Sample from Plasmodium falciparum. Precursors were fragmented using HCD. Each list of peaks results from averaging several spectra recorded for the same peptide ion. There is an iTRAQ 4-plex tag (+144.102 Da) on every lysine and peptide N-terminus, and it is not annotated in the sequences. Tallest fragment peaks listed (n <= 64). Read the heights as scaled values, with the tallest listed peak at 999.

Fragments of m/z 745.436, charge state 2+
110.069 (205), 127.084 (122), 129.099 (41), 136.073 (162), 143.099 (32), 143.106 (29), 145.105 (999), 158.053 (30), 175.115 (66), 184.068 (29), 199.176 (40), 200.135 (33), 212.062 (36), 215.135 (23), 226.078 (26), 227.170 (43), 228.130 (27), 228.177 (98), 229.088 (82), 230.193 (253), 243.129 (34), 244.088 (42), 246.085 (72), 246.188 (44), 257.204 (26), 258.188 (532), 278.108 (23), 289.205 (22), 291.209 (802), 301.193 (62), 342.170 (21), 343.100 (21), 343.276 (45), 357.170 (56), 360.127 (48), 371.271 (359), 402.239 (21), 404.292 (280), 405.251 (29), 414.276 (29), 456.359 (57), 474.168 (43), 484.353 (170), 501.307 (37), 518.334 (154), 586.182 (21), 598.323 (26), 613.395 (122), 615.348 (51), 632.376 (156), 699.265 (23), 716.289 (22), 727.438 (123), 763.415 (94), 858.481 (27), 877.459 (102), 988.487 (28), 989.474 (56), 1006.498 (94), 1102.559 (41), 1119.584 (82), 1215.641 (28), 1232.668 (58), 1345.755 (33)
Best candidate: IILENMNNIK, 99%
Theoretical neutral mass: 1488.8578 Da
Peak annotations:
145.105 intact tag
199.176 internal IL-28
200.135 internal NI-28
215.135 internal LE-28
226.078 internal EN-18
227.170 internal IL
228.130 internal NI
229.088 internal NN
230.193 a(1)
243.129 internal LE
244.088 internal EN
246.085 internal NM
258.188 b(1)
291.209 y(1)
342.170 internal NNI
343.276 a(2)
357.170 internal LEN
360.127 internal NMN
371.271 b(2)
404.292 y(2)
456.359 a(3)
474.168 internal NMNN
484.353 b(3)
501.307 y(3)-17
518.334 y(3)
613.395 b(4)
615.348 y(4)-17
632.376 y(4)
727.438 b(5)
763.415 y(5)
858.481 b(6)
877.459 y(6)
988.487 y(7)-18
989.474 y(7)-17
1006.498 y(7)
1102.559 y(8)-17
1119.584 y(8)
1215.641 y(9)-17
1232.668 y(9)